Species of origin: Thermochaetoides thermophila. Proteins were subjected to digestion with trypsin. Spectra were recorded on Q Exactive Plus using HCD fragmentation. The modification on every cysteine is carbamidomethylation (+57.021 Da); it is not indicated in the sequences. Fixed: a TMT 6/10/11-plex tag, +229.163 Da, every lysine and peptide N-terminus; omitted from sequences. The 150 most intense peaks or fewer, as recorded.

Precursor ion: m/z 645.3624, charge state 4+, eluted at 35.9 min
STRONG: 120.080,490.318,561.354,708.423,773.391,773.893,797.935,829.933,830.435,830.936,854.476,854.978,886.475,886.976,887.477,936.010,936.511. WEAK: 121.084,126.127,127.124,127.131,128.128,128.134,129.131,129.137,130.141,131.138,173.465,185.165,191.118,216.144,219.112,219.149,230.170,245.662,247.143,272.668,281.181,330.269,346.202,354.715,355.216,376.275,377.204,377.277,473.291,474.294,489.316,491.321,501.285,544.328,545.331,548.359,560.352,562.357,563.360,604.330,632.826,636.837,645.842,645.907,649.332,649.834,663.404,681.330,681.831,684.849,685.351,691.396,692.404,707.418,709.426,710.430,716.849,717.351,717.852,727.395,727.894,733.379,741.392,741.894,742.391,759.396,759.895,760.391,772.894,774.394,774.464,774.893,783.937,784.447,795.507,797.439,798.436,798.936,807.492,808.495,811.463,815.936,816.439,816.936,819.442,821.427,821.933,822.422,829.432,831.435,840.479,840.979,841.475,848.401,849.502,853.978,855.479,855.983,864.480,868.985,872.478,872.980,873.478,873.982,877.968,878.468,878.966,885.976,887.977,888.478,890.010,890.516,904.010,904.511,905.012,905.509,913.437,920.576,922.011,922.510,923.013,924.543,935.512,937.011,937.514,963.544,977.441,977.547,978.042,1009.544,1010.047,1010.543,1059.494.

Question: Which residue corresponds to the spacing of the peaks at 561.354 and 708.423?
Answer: The two peaks differ by 147.069; this matches phenylalanine (F), residue mass 147.068.

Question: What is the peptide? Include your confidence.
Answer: M[Oxidation]LNEDELRDALLLVFANK
Est. probability: 99%
Alternatives: none in contention

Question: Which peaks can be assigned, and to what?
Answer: immonium F = 120.080, immonium F iso1 = 121.084, tag reporter = 126.127, tag reporter = 127.124, tag reporter = 127.131, tag reporter = 128.128, tag reporter = 128.134, tag reporter = 129.131, tag reporter = 129.137, tag reporter = 130.141, tag reporter = 131.138, int(FA-CO) = 191.118, int(FA) = 219.112, int(VF-CO) = 219.149, tag ion = 230.170, y2²⁺ = 245.662, int(VF) = 247.143, y3-NH3²⁺ = 272.668, y3²⁺ = 281.181, y4-NH3²⁺ = 346.202, y4²⁺ = 354.715, y4²⁺ iso1 = 355.216, y1 = 376.275, b1 = 377.204, y1 iso1 = 377.277, y2-NH3 = 473.291, y2-NH3 iso1 = 474.294, y2 = 490.318, y2 iso1 = 491.321, y3-NH3 = 544.328, y3-NH3 iso1 = 545.331, y3 = 561.354, y3 iso1 = 562.357, y3 iso2 = 563.360, b3 = 604.330, b9²⁺ = 681.330, b9²⁺ iso1 = 681.831, y4-NH3 = 691.396, y4-NH3 iso1 = 692.404, y4 = 708.423, y4 iso1 = 709.426, y4 iso2 = 710.430, b10²⁺ = 716.849, b10²⁺ iso1 = 717.351, b10²⁺ iso2 = 717.852, b4 = 733.379, b11²⁺ = 773.391, b11²⁺ iso1 = 773.893, b11²⁺ iso2 = 774.394, b11²⁺ iso3 = 774.893, y5 = 807.492, y5 iso1 = 808.495, b12-NH3²⁺ = 821.427, b12-NH3²⁺ iso1 = 821.933, b12²⁺ = 829.933, b12²⁺ iso1 = 830.435, b12²⁺ iso2 = 830.936, b12²⁺ iso3 = 831.435, b5 = 848.401, b13-NH3²⁺ = 877.968, b13-NH3²⁺ iso1 = 878.468, b13-NH3²⁺ iso2 = 878.966, b13²⁺ = 886.475, b13²⁺ iso1 = 886.976, b13²⁺ iso2 = 887.477, b13²⁺ iso3 = 887.977, y6 = 920.576, b14²⁺ = 936.010, b14²⁺ iso1 = 936.511, b14²⁺ iso2 = 937.011, b14²⁺ iso3 = 937.514, b6 = 977.441, b15²⁺ = 1009.544, b15²⁺ iso1 = 1010.047, b15²⁺ iso2 = 1010.543

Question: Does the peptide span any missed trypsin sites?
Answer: 1, C-terminal to R8.

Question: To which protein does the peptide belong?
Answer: ADP-ribosylation factor (CTHT_0058060, G0SCQ5, Chaetomium thermophilum), residues 113 to 130.

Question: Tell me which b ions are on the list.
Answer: b1, b3, b4, b5, b6, b9, b10, b11, b12, b13, b14 and b15.

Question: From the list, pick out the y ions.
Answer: y1, y2, y3, y4, y5 and y6.